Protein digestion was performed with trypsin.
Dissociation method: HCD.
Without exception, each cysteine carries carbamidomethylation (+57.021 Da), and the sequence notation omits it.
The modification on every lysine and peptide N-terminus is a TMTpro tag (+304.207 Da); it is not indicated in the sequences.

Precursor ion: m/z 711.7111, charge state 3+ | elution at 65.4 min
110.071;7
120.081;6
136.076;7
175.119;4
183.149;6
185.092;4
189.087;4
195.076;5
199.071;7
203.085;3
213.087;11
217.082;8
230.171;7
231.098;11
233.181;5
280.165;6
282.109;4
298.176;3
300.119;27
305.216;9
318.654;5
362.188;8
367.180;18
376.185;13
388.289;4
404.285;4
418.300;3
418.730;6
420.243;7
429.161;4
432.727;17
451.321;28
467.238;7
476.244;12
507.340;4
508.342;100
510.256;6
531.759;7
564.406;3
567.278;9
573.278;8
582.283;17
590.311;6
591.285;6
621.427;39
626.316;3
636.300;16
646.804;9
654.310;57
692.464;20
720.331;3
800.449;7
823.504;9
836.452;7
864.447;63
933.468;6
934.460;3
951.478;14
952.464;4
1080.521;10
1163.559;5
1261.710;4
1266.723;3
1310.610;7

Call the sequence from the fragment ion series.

Precursor neutral mass is 2132.111 Da (m/z 711.7111, charge state 3+).

Start at 19.018 (water plus a proton) and follow the y series from the C-terminus:
y1 451.321: +432.303 = K(+304.21)
y2 508.342: +57.021 = G
y3 621.427: +113.085 = L/I
y4 692.464: +71.037 = A
y5 823.504: +131.040 = M
What is left from the last y ion to MH+: 1309.61 = a gap that this step does not resolve

The b ions, taken from the N-terminus, build up from a proton (1.007):
b1 420.243: +419.236 = D with the terminal +304.21
b2 567.278: +147.035 = M(+15.99)
b3 654.310: +87.032 = S
b5 864.447: +210.137 = perhaps L/I + P (order unknown)
b6 951.478: +87.031 = S
b7 1080.521: +129.043 = E
b9 1310.610: +230.089 = perhaps E + T, or M + V (order unknown)

These steps get as far as DM[+15.9949]S[210.137 Da]SE[230.089 Da]MALGK, leaving the gaps open. Leu and Ile weigh the same, so both are written L.

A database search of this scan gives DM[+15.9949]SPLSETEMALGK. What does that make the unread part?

210.137 = PL (calculated 210.137)
230.089 = TE (calculated 230.090)
Its calculated mass is 2132.099 Da, and the precursor gives 2132.111.

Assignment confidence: 99%
Ions assigned:
451.321,y1
508.342,y2
621.427,y3
692.464,y4
823.504,y5
420.243,b1
567.278,b2
654.310,b3
864.447,b5
951.478,b6
1080.521,b7
1310.610,b9
590.311,b3-CH4SO
636.300,b3-H2O
800.449,b5-CH4SO
933.468,b6-H2O
1163.559,b8-H2O
626.316,a3
836.452,a5
185.092,internal SP
189.087,internal SE-CO
199.071,internal SE-H2O
203.085,internal MA
213.087,internal ET-H2O
217.082,internal SE
231.098,internal ET
280.165,internal SPL-H2O
298.176,internal SPL
305.216,tag ion